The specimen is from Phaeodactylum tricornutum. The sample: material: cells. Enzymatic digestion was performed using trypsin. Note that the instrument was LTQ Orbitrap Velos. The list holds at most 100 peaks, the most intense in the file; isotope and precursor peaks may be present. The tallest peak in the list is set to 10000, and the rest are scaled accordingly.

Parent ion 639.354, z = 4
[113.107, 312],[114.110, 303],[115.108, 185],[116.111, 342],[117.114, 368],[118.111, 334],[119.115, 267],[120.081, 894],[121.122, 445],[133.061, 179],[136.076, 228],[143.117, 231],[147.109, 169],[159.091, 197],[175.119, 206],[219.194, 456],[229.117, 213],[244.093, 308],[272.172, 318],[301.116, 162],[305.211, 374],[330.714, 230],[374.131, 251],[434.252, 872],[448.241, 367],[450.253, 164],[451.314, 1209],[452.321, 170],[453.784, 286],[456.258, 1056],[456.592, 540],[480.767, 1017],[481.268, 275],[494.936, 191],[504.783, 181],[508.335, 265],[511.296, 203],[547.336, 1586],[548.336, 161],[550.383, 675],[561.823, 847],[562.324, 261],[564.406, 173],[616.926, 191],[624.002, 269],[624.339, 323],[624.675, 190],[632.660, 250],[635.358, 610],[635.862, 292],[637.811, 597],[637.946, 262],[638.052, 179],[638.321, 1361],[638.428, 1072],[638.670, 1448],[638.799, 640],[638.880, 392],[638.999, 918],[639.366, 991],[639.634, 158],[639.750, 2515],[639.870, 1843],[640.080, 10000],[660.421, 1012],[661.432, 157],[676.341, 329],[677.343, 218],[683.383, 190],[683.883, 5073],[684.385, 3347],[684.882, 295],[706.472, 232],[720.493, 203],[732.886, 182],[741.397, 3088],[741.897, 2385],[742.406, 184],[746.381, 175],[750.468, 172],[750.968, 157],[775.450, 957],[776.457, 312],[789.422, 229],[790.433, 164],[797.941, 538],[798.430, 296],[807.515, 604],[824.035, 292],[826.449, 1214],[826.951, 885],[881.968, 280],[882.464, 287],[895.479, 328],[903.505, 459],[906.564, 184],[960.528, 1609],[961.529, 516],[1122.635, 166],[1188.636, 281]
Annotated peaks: 113.107: reporter ion, 114.110: reporter ion, 115.108: reporter ion, 116.111: reporter ion, 117.114: reporter ion, 118.111: reporter ion, 119.115: reporter ion, 121.122: reporter ion, 175.119: y1, 229.117: internal LD, 244.093: internal DQ, 301.116: internal DQG, 305.211: tag ion, 434.252: b1, 453.784: y5++, 456.258: y9+++, 456.592: y9+++ iso1, 511.296: y6++, 547.336: b2, 548.336: b2 iso1, 561.823: y7++, 562.324: y7++ iso1, 635.358: y8++, 635.862: y8++ iso1, 660.421: b3, 683.883: y9++, 684.385: y9++ iso1, 684.882: y9++ iso2, 732.886: y10-NH3++, 741.397: y10++, 741.897: y10++ iso1, 775.450: b4, 776.457: b4 iso1, 789.422: y11-NH3++, 797.941: y11++, 826.449: y12++, 826.951: y12++ iso1, 881.968: y13-NH3++, 882.464: y13-NH3++ iso1, 903.505: b5, 906.564: y5, 960.528: b6, 961.529: b6 iso1, 1122.635: y7, 1188.636: b8
Proposed sequence: [+304.2054]-ELLDQGIDPFTDIEGK[+304.2054]R, 99%
Mods: an iTRAQ 8-plex tag on the N-terminus and an iTRAQ 8-plex tag on K16; Chemical formula: C99[13C]14H184N28[15N]2O36; Monoisotopic mass: 2553.3900 Da; Share of listed intensity explained: 49%; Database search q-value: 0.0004